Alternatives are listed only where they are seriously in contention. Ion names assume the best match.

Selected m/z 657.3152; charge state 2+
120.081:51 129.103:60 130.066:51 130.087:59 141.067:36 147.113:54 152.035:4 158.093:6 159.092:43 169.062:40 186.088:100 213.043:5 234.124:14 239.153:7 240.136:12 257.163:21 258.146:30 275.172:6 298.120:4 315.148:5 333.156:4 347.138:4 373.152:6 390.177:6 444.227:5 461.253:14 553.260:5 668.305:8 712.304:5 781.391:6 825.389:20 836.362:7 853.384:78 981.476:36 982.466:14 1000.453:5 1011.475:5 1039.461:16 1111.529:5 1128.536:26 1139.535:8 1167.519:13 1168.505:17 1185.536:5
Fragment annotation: {"147.113": "y1", "275.172": "y2", "461.253": "y3", "712.304": "y5", "825.389": "y6", "981.476": "y8", "1128.536": "y9", "186.088": "b2", "333.156": "b3", "390.177": "b4", "853.384": "b8", "1039.461": "b9", "1167.519": "b10", "129.103": "y1-H2O", "130.087": "y1-NH3", "257.163": "y2-H2O", "258.146": "y2-NH3", "444.227": "y3-NH3", "1111.529": "y9-NH3", "169.062": "b2-NH3", "315.148": "b3-H2O", "373.152": "b4-NH3", "836.362": "b8-NH3", "158.093": "a2", "120.081": "immonium F", "159.092": "immonium W"}
Best hit: ANFGVLNDWQK with a sodium ion in place of a proton (+21.982 Da); the site is not settled
Probability: 0.90
Protein match: Scleritin (I1VRM5); Location: 78-88

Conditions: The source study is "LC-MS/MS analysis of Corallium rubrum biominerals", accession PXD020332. In terms of species, the sample is from Corallium rubrum. Sample conditions: material: sclerites; extract: insoluble organic matrix (acetic acid insoluble); setting: aquarium-cultured colonies, 18 °C seawater. Protease for the digest: trypsin. For these measurements the instrument was Q Exactive HF.